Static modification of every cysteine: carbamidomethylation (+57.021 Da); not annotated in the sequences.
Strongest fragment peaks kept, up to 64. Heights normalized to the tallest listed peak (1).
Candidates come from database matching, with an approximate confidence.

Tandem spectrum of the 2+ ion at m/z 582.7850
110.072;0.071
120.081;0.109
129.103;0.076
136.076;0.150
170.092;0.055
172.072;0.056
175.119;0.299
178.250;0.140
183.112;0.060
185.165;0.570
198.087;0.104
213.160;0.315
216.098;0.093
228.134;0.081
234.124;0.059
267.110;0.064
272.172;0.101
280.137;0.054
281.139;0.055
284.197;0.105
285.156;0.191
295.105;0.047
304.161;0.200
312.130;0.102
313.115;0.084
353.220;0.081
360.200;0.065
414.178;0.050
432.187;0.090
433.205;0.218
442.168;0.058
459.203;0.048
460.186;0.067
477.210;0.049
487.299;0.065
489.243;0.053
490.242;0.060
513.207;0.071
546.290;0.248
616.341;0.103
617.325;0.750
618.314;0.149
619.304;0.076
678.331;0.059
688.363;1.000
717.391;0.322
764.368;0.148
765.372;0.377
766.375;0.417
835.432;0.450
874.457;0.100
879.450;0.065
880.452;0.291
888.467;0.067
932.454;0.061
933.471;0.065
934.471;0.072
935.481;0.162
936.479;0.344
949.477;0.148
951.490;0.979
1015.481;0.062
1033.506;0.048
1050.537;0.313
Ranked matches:
1) GGTNFAAIEER: 99%
Modifications: none; Elemental formula: C49H77N15O18; Calculated mass: 1163.5571 Da; Error: -1.4 ppm; Precursor neutral mass: 1163.555 Da; Order not fixed by the main ion series: G1-T3
Fragment matches: y6 = 688.363 | y5 = 617.325 | y7 = 835.432 | y1 = 175.119 | y4 = 546.290 | y3 = 433.205 | y2 = 304.161 | y8 = 949.477 | imm(F) = 120.081 | b3-H2O = 198.087 | b4-H2O = 312.130 | b3 = 216.098 | b4-NH3 = 313.115 | b5-NH3 = 460.186 | y8-NH3 = 932.454 | b5 = 477.210 | y9-NH3 = 1033.506 | b5-H2O = 459.203
Probably mixed in: IVAYTEQLAR, 2+, precursor 582.33. Ions: b2 = 213.160 | b3 = 284.197 | y4 = 487.299 | y5 = 616.341 | y6 = 717.391 | y7 = 880.452 | y8 = 951.490

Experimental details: The biological source of the sample is Moorella thermoacetica ATCC 39073. Sample details: strain: ATCC 39073. The sample was digested using trypsin. Which instrument and fragmentation? Orbitrap Fusion Lumos and HCD.